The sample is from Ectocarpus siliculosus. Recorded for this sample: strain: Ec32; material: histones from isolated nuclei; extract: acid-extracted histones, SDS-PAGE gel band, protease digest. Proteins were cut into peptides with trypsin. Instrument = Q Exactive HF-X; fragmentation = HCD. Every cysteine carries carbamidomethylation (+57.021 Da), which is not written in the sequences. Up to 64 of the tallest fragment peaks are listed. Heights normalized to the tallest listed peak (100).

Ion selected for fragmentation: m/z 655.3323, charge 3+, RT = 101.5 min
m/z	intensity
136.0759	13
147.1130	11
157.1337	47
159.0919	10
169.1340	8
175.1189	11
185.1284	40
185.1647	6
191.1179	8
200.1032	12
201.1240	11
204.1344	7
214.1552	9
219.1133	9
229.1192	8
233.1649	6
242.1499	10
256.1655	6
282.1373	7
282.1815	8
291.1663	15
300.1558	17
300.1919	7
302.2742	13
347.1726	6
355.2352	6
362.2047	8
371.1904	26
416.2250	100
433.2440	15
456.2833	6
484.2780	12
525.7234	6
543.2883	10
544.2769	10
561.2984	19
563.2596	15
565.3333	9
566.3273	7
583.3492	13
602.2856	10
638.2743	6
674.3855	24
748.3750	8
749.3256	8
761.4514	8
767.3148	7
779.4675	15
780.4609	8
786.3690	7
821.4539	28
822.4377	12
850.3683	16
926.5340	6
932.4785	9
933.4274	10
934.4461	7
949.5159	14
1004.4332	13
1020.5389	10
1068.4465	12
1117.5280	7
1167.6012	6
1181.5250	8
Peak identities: 175.1189 (y1), 416.2250 (y4), 602.2856 (y6), 749.3256 (y7), 850.3683 (y8), 1068.4465 (y10), 1181.5250 (y11), 185.1284 (b2), 256.1655 (b3), 371.1904 (b4), 484.2780 (b5), 200.1032 (y4-NH3++), 786.3690 (y8-CH4SO), 525.7234 (y10-H2O++), 1117.5280 (y11-CH4SO), 157.1337 (a2), 456.2833 (a5), 282.1815 (int LSV-H2O), 300.1558 (int LAD), 300.1919 (int LSV)
First choice: ALADILSVLAM[+15.9949]TM[+15.9949]ADPGSR
Reliability: 0.99
Runners-up: none found
Share of listed intensity explained: 44%; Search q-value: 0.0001; Source protein: RPN1 N-terminal domain-containing protein (Esi_0044_0001, D8LN95); Taxon: Ectocarpus siliculosus; Order not fixed by the main ion series: A1-L2, L6-V8, A10-M11, A14-D15, P16-S18